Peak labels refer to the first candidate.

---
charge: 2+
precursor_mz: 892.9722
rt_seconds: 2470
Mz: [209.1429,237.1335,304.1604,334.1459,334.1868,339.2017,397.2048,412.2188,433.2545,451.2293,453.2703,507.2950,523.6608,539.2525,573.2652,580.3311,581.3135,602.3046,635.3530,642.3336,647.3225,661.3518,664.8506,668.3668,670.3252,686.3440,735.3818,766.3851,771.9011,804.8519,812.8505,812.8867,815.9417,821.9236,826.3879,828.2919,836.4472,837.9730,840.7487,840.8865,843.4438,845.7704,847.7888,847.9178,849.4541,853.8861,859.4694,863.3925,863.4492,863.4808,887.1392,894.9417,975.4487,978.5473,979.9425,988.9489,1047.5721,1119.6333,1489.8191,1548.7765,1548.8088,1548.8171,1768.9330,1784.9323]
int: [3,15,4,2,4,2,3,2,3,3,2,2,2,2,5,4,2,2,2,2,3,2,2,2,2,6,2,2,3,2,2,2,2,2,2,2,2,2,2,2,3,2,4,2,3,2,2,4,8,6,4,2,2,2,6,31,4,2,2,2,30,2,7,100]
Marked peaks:
m/z 304.16: y2 +ER
m/z 451.23: y3 +F
m/z 863.45: y7
m/z 1548.81: y13
m/z 843.44: y14++ +H
m/z 237.13: b2 +VH
m/z 334.19: b3 +P
m/z 433.25: b4 +V
m/z 580.33: b5 +F
m/z 766.39: y13-NH3++
m/z 602.30: b11-H2O++
m/z 209.14: a2
m/z 1784.93: prec
m/z 573.27: internal PVFDN
Top hit: VHPVFDNLPTTIFER
How sure: 99%
Molecular formula: C83H125N21O23
Theoretical neutral mass: 1783.9257 Da
Share of listed intensity explained: 54%
Cleavages seen: 8 of 14
Protein: Aspartate aminotransferase (CCNA_00775, A0A0H3C4K9)
Protein positions: 2-16
Organism: Caulobacter vibrioides

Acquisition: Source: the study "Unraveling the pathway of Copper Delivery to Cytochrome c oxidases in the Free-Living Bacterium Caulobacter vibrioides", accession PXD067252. The origin of the sample is Caulobacter vibrioides NA1000. Digestion was done with trypsin. Acquisition instrument: timsTOF Pro.